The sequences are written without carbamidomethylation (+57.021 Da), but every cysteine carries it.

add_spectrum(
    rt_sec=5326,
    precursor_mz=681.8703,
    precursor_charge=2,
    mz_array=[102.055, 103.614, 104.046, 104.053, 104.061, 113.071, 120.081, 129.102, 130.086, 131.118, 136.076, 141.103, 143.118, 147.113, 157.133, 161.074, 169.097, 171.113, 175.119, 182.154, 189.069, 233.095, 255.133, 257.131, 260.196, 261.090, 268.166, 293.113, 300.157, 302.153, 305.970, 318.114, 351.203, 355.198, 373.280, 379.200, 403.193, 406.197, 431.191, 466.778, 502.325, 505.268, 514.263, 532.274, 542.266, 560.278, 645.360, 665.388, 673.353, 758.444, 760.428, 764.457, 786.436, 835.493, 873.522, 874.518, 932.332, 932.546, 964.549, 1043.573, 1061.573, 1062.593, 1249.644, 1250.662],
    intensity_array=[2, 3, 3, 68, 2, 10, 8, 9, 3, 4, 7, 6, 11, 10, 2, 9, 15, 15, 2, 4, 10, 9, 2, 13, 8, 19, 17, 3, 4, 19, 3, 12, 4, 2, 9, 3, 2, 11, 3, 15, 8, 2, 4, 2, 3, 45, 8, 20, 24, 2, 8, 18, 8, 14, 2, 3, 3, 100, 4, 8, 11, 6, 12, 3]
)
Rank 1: LGMEPAVYELLK 99%
Modifications: none; Explained intensity: 75%; Observed mass: 1361.726 Da; Residues the ladder does not order: none
Peak annotations:
- y8, 932.546
- immonium M, 104.053
- parent-NH3²⁺, 673.353
- y5, 665.388
- int ME, 261.090
- b3, 302.153
- y6, 764.457
- int PAV, 268.166
- y8²⁺, 466.778
- int PA, 169.097
- b2, 171.113
- y7, 835.493
- y11, 1249.644
- int GME, 318.114
- y9, 1061.573
- int YEL, 406.197
- a2, 143.118
- y1, 147.113
- int GM, 189.069
- int ME-CO, 233.095
- int GM-CO, 161.074
- y3, 373.280
- y1-H2O, 129.102
- y4, 502.325
- y2, 260.196
- y9-H2O, 1043.573
- immonium Y, 136.076
- int PA-CO, 141.103
- int YE, 293.113
- y1-NH3, 130.086
- b4, 431.191
- immonium E, 102.055
- int VYEL, 505.268

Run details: Sample species: Clostridioides difficile 630. Experimental condition: strain: 630; material: spores; extract: total spore proteins, urea 8 M. Enzymatic digestion was performed using trypsin. For these measurements the instrument was Q Exactive HF and fragmentation was done by HCD.